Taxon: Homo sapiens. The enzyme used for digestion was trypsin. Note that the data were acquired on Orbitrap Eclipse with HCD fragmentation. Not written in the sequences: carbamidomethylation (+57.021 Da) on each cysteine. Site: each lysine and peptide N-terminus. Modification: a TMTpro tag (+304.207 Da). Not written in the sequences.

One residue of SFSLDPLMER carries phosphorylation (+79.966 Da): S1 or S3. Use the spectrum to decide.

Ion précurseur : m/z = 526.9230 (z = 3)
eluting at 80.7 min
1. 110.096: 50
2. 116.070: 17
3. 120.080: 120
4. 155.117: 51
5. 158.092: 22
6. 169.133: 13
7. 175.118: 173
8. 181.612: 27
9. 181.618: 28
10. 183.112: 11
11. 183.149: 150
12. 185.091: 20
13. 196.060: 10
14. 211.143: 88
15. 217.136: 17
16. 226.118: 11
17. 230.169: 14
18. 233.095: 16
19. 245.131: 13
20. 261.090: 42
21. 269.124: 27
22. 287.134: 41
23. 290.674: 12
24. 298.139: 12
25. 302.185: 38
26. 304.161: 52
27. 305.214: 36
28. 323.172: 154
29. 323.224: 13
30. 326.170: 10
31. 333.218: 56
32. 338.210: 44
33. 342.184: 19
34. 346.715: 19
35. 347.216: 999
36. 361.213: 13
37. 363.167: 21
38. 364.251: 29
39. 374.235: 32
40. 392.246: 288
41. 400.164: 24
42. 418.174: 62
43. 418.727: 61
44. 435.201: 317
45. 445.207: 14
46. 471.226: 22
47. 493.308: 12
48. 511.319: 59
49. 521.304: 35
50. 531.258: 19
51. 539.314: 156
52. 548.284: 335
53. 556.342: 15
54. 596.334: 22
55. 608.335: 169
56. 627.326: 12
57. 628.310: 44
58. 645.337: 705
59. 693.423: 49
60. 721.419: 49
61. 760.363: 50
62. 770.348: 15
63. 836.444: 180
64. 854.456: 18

Ion evidence (b1+ at 392.246 and b2+ at 539.314) fits S3, not S1. The modification is on S3: SFS[Phospho]LDPLMER.

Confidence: 0.99
Peak assignments: 120.08: imm. F | 158.09: y1-NH3+ | 175.12: y1+ | 183.15: int(PL-CO) | 211.14: int(PL) | 217.14: int(LM-CO) | 233.10: int(ME-CO) | 245.13: int(LM) | 261.09: int(ME) | 287.13: y2-NH3+ | 304.16: y2+ | 305.21: cleaved tag | 323.17: y5++ | 326.17: int(LDP) | 342.18: int(PLM) | 364.25: a1+ | 392.25: b1+ | 418.17: y3-NH3+ | 435.20: y3+ | 471.23: int(PLME) | 511.32: a2+ | 521.30: b2-H2O+ | 531.26: y4-NH3+ | 539.31: b2+ | 548.28: y4+ | 608.34: b3-H3PO4+ | 627.33: y5-H2O+ | 628.31: y5-NH3+ | 645.34: y5+ | 721.42: b4-H3PO4+ | 760.36: y6+ | 836.44: b5-H3PO4+